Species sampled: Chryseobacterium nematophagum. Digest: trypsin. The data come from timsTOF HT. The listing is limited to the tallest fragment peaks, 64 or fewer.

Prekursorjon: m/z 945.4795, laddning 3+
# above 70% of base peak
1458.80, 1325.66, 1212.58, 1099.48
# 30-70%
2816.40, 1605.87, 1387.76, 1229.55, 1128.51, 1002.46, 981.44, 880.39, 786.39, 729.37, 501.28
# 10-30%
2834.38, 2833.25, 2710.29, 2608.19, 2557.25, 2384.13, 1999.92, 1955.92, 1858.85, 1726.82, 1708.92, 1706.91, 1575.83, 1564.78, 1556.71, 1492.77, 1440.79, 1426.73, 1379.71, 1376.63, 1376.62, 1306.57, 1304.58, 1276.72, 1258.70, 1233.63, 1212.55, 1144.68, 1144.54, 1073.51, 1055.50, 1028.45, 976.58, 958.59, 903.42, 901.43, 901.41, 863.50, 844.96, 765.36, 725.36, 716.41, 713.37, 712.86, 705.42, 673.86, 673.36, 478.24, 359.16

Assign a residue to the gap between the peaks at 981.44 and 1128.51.
The two peaks differ by 147.07; this matches phenylalanine (F), residue mass 147.07.

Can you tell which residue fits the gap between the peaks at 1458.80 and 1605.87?
Difference 147.07, in line with phenylalanine (F) (residue mass 147.07).

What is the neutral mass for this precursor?
2833.417 Da, where the mass equals 3 times (m/z − 1.00728).

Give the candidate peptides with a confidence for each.
IIEVHIGTLPADQAFTFTDWTAEMK (very high)

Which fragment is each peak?
478.24 y4
705.42 b6
765.36 y6
844.96 b16-H2O^2+
863.50 b8
880.39 y7
958.59 b9-H2O
976.58 b9
981.44 y8
1128.51 y9
1144.68 b11
1229.55 y10
1376.62 y11
1387.76 b13
1440.79 b14-H2O
1458.80 b14
1605.87 b15
1706.91 b16
1858.85 y16
2557.25 b23

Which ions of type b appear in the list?
b6, b8, b9, b11, b13, b14, b15, b16 and b23.

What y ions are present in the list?
y4, y6, y7, y8, y9, y10, y11 and y16.